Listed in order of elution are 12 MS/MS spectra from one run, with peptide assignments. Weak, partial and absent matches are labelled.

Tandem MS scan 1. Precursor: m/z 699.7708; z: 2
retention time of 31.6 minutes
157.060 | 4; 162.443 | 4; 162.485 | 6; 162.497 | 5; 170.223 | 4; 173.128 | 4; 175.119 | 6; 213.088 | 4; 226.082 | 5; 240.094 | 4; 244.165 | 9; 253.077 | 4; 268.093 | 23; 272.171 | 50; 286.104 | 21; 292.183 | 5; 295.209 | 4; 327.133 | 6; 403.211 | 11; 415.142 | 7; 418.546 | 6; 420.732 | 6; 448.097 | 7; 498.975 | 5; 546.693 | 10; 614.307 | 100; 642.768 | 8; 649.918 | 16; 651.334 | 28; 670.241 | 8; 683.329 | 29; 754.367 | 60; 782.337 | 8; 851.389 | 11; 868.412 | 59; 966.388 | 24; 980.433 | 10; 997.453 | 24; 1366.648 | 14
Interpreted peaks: {"y_1 +R": 175.12, "y_2 +P": 272.17, "y_3 +M": 403.21, "y_5 +PN": 614.31, "y_8 +NAS(ph)": 966.39, "y_6-H3PO4": 683.33, "y_7-H3PO4": 754.37, "y_8-H3PO4": 868.41, "y_9-H3PO4": 997.45, "b_3-H2O": 286.10, "b_4-H2O": 415.14}
Proposed sequence: DSTENAS(ph)PNMPR (near certain, 99%)
Explained intensity: 63%

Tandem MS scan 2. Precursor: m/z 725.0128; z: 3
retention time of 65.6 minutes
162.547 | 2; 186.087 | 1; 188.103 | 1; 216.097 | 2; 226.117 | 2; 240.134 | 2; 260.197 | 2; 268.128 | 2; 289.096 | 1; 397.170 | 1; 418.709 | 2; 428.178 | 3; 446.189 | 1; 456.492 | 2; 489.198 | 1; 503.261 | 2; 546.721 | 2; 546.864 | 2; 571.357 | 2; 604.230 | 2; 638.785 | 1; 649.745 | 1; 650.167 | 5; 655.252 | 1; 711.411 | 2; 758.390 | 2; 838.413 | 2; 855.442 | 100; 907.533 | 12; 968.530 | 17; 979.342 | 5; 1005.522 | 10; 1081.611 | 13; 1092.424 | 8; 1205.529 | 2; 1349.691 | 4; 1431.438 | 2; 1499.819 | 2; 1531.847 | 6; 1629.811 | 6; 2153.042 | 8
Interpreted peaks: {"y_6": 758.39, "y_7 +P": 855.44, "y_8 +I": 968.53, "y_9 +I": 1081.61, "b_2 +NT": 216.10, "b_5 +SDA": 489.20, "b_6 +N(deam)": 604.23, "b_9 +SC(cam)Q": 979.34, "b_10 +I": 1092.42, "b_11 +I": 1205.53, "y_7-NH3": 838.41, "a_2": 188.10, "internal-PQ": 226.12, "internal-C(cam)Q": 289.10}
Proposed sequence: NTSDAN(deam)SC(cam)QIIIPQNQVNR (very likely, 85%)
Explained intensity: 65%

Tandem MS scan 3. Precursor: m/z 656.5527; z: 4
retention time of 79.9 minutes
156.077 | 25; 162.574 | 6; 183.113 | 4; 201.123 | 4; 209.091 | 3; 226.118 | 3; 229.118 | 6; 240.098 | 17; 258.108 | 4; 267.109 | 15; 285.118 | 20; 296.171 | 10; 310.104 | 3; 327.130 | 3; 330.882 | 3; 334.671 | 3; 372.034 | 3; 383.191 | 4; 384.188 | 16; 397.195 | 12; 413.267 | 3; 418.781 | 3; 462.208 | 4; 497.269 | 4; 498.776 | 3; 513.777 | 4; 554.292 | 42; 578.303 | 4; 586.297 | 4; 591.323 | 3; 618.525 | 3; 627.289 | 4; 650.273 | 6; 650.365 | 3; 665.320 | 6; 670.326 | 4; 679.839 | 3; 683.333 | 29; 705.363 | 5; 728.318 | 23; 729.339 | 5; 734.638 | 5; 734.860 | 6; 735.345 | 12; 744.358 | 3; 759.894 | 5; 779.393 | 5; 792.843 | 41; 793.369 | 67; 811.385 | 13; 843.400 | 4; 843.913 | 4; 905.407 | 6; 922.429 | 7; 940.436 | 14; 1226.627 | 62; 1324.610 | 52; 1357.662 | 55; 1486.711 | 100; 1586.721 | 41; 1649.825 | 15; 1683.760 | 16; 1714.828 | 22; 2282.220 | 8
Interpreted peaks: {"y_1 +H": 156.08, "y_2 +E": 285.12, "y_3 +V": 384.19, "y_4 +L": 497.27, "y_5 +G": 554.29, "y_6 +E": 683.33, "y_7 +Q": 811.39, "y_8 +E": 940.44, "b_11++": 627.29, "b_12 +A": 1324.61, "b_13++ +M": 728.32, "b_14++ +E": 792.84, "b_15 +V": 1683.76, "y_2-H2O": 267.11, "y_6-H2O": 665.32, "y_7-H2O": 793.37, "y_7-H2O++": 397.20, "y_8-H2O": 922.43, "y_8-NH3++": 462.21, "b_10-H3PO4++": 513.78, "b_11-H3PO4++": 578.30, "b_12-H3PO4": 1226.63, "b_13-H3PO4": 1357.66, "b_14-H3PO4": 1486.71, "b_16-H3PO4": 1714.83, "internal-EV-CO": 201.12, "internal-EV": 229.12, "internal-EQ-H2O": 240.10, "internal-EQ": 258.11}
Proposed sequence: AGS(ph)LHKHELAEAMEVEQEGLVEH (near certain, 99%)
Explained intensity: 77%

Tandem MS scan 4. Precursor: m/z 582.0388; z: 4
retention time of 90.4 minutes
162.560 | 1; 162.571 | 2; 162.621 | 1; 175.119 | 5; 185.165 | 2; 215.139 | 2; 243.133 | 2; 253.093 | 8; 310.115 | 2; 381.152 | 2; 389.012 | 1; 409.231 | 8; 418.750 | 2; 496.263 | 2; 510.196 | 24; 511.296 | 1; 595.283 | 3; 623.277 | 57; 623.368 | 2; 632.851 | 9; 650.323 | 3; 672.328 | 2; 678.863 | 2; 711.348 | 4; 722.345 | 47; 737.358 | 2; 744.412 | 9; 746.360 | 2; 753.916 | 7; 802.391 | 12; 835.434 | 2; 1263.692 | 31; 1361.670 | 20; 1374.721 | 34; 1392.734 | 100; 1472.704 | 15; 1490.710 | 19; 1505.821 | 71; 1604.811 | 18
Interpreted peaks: {"y_1 +R": 175.12, "y_3 +PH": 409.23, "y_4 +S": 496.26, "y_7 +GGT": 711.35, "y_12": 1361.67, "y_13 +E": 1490.71, "b_2 +DH": 253.09, "b_3 +G": 310.12, "b_4 +A": 381.15, "b_5 +E": 510.20, "b_6 +I": 623.28, "b_7 +V": 722.35, "b_8 +I": 835.43, "y_12-H3PO4": 1263.69, "y_12-H2O++": 672.33, "y_13-H3PO4": 1392.73, "y_13-H2O": 1472.70, "y_14-H3PO4": 1505.82, "a_6": 595.28, "internal-TL": 215.14, "internal-EI": 243.13}
Proposed sequence: DHGAEIVIETLRLS(ph)GGTSPHR (likely, 65%); alternatively DHGAEIVIET(ph)LRLSGGTSPHR (long shot, 30%)

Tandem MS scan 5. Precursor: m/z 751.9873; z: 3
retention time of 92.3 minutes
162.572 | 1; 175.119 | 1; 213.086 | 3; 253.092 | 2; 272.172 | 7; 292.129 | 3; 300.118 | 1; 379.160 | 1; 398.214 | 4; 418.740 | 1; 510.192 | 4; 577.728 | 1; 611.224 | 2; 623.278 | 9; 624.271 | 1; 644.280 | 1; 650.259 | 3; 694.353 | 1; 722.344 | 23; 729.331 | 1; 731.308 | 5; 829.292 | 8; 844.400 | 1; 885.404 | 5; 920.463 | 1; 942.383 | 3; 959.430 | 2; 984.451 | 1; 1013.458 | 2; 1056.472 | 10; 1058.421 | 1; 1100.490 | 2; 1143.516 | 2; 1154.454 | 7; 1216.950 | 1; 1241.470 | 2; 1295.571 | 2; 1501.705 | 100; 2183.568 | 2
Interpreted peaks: {"y_1 +R": 175.12, "y_2 +P": 272.17, "y_5 +DGS(ph)": 611.22, "y_7 +SM": 829.29, "y_8 +I": 942.38, "y_10 +PD": 1154.45, "y_10++": 577.73, "y_11 +S": 1241.47, "b_2 +DH": 253.09, "b_5 +GAE": 510.19, "b_6 +I": 623.28, "b_7 +V": 722.34, "b_8 +Y": 885.40, "b_9 +Q": 1013.46, "b_10 +S": 1100.49, "y_4-H3PO4": 398.21, "y_6-H3PO4": 644.28, "y_7-H3PO4": 731.31, "y_8-H3PO4": 844.40, "y_9-H3PO4": 959.43, "y_10-H3PO4": 1056.47, "y_11-H3PO4": 1143.52, "b_12-NH3": 1295.57, "a_7": 694.35, "internal-PD": 213.09, "internal-YQ": 292.13, "internal-SPD": 300.12, "internal-YQS": 379.16}
Proposed sequence: DHGAEIVYQSPDISMDGS(ph)PR (near certain, 99%)
Explained intensity: 50%

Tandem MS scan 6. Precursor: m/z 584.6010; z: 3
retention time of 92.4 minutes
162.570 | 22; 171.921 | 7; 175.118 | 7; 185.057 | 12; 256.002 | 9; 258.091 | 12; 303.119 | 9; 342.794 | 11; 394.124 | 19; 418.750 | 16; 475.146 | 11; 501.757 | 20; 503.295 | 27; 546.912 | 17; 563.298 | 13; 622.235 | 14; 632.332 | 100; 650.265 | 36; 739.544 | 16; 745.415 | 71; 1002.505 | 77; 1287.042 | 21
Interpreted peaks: {"y_1 +R": 175.12, "y_4 +TIN": 503.30, "y_5 +E": 632.33, "y_6 +I": 745.42, "y_8 +PC(cam)": 1002.51, "y_8++": 501.76, "b_3 +DDY": 394.12, "b_5 +LD": 622.24, "internal-PC(cam)": 258.09}
Proposed sequence: DDYLDQPC(cam)IETINR (near certain, 99%)
Explained intensity: 63%

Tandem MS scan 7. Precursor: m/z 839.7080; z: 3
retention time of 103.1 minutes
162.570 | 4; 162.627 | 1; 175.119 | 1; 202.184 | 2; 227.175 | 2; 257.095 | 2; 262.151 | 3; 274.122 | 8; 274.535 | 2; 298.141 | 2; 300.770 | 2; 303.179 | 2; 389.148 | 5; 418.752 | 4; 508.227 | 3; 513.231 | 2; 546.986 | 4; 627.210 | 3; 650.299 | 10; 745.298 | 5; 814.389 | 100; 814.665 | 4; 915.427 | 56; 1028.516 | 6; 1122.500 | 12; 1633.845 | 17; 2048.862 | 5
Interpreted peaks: {"y_1 +R": 175.12, "y_2 +S": 262.15, "y_6": 814.39, "y_7 +T": 915.43, "y_8 +I": 1028.52, "y_20++": 1122.50, "b_2 +LC(cam)": 274.12, "b_3 +D": 389.15, "b_14++": 745.30}
Proposed sequence: LC(cam)DFGSGSHVADNEITPY(ph)LVSR (toss-up, 50%); alternatively LC(cam)DFGSASHVADNDITPY(ph)LVSR (long shot, 35%)

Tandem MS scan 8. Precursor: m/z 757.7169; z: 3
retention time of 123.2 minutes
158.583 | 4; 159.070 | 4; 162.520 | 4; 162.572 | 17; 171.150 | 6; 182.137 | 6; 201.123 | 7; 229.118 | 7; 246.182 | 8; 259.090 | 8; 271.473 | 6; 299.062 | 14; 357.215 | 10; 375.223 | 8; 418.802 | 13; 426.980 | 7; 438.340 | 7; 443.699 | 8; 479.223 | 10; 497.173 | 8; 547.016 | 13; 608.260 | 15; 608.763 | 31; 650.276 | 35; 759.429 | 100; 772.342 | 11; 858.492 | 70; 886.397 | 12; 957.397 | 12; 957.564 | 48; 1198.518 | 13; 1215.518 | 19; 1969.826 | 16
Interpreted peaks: {"y_2 +VK": 246.18, "y_3 +E": 375.22, "y_7": 759.43, "y_8 +V": 858.49, "y_9 +V": 957.56, "b_7": 772.34, "b_8 +N": 886.40, "b_8++": 443.70, "b_9++ +A": 479.22, "b_11 +EE": 1215.52, "b_11++": 608.26, "y_3-H2O": 357.22, "internal-EV-CO": 201.12, "internal-EV": 229.12}
Proposed sequence: DGEKN(deam)NINAEEVVVGDLVEVK (toss-up, 45%); alternatively DGEKNN(deam)INAEEVVVGDLVEVK (long shot, 35%)

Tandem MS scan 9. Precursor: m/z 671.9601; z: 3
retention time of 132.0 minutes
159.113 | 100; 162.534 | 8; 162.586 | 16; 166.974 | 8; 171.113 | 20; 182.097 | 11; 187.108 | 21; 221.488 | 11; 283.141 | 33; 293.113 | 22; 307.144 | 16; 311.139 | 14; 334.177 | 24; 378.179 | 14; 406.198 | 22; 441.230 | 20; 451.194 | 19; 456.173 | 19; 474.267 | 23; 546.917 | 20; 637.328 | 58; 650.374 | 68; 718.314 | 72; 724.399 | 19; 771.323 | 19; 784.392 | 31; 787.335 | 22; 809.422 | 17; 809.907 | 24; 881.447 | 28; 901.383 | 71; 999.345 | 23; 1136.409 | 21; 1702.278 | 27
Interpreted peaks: {"y_2 +C(cam)K": 307.14, "y_3 +A": 378.18, "y_5++ +DQ": 311.14, "y_6 +P": 718.31, "y_8 +NS(ph)": 999.35, "b_2 +SV": 187.11, "b_3 +F": 334.18, "y_7-H3PO4": 787.34, "y_8-H3PO4": 901.38, "y_8-H3PO4++": 451.19, "b_6-H2O": 771.32, "a_2": 159.11, "internal-YE": 293.11, "internal-YEI": 406.20, "internal-YYE": 456.17}
Proposed sequence: SVFYYEILNS(ph)PDQAC(cam)K (near certain, 99%)
Explained intensity: 51%

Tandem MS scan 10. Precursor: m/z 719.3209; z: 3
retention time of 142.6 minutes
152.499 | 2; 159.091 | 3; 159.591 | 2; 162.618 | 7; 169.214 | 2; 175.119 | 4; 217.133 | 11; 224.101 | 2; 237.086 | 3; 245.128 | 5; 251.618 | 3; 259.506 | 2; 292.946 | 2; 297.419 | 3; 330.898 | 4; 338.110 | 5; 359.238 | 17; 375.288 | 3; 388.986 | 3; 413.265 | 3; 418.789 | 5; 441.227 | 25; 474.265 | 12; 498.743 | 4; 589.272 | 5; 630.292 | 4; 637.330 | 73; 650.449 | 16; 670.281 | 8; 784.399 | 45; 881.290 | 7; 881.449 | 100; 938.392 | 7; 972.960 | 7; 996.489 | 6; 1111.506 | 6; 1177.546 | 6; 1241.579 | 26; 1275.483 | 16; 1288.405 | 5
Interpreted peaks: {"y_1 +R": 175.12, "y_3 +IA": 359.24, "y_4 +D": 474.27, "y_5 +Y": 637.33, "y_6 +F": 784.40, "y_7 +P": 881.45, "y_7++": 441.23, "y_8 +D": 996.49, "y_8++": 498.74, "y_9 +D": 1111.51, "b_3 +LGS(ph)": 338.11, "b_11": 1275.48, "y_17-H3PO4++": 972.96, "b_11-H3PO4++": 589.27, "internal-PF-CO": 217.13, "internal-PF": 245.13, "W immonium": 159.09}
Proposed sequence: LGS(ph)PSHLSWDDPFYDIAR (very likely, 85%); alternatively LGSPSHLS(ph)WDDPFYDIAR (long shot, 5%)
Explained intensity: 73%

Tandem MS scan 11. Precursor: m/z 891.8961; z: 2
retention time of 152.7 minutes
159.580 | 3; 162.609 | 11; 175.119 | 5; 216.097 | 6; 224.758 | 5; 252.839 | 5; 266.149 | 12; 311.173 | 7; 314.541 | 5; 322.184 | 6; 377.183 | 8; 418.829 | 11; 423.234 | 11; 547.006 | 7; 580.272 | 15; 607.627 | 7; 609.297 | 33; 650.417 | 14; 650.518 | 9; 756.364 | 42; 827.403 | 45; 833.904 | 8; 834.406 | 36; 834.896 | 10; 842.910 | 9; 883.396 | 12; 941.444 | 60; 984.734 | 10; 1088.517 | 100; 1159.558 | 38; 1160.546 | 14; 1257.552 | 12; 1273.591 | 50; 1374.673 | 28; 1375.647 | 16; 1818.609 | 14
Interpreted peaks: {"y_1 +R": 175.12, "y_2 +F": 322.18, "y_3 +T": 423.23, "y_5 +GE": 609.30, "y_6 +F": 756.36, "y_7 +A": 827.40, "y_8 +N": 941.44, "y_9 +F": 1088.52, "y_10 +A": 1159.56, "y_11 +N": 1273.59, "b_3-H3PO4": 311.17, "p-H3PO4++": 842.91, "internal-TN": 216.10}
Proposed sequence: QS(ph)LTNAFNAFGETFR (toss-up, 50%); alternatively QSLT(ph)NAFNAFGETFR (toss-up, 50%)

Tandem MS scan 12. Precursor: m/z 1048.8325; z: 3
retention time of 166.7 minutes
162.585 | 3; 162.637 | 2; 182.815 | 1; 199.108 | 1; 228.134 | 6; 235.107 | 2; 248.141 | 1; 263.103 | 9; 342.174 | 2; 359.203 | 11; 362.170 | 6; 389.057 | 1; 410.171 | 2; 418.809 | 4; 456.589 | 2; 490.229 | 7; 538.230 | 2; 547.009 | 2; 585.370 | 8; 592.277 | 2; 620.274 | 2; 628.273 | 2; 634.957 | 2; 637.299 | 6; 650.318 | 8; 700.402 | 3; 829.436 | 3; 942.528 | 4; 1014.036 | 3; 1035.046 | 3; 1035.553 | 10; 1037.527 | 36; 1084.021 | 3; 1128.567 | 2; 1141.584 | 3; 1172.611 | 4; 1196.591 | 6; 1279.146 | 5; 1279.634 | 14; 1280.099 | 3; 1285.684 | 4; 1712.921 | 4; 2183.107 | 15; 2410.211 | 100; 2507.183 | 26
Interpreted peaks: {"y_3 +PSR": 359.20, "y_5 +LL": 585.37, "y_6 +D": 700.40, "y_7 +E": 829.44, "y_8 +L": 942.53, "y_10 +TE": 1172.61, "y_11 +L": 1285.68, "y_18++": 1084.02, "b_2 +FD": 263.10, "b_3 +V": 362.17, "b_4 +Q": 490.23, "b_5 +F": 637.30, "y_3-NH3": 342.17, "y_4-NH3++": 228.13, "y_15-H3PO4": 1712.92, "y_18-H3PO4++": 1035.05, "y_21-H3PO4": 2410.21, "y_22-H3PO4++": 1279.15, "b_5-NH3": 620.27, "a_2": 235.11}
Proposed sequence: FDVQFPEN(deam)GWIS(ph)TEKLTELEDLLPSR (very likely, 90%)
Explained intensity: 56%

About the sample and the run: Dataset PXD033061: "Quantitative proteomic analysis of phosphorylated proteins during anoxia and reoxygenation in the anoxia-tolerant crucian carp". This one is from Carassius carassius. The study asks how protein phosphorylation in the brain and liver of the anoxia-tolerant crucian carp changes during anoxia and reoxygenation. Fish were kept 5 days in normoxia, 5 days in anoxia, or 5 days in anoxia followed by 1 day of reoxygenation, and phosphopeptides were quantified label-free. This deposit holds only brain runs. Brain tissue lysed, acetone-precipitated, reduced, alkylated and trypsin-digested; phosphopeptides enriched on TiO2; nano-LC C18 50 cm, 180 min gradient; Q Exactive data-dependent top-10 HCD, label-free quantitation. Experimental condition: material: brain; extract: phosphopeptides (TiO2 enrichment). The digest was prepared with trypsin. Acquisition was done on Q Exactive.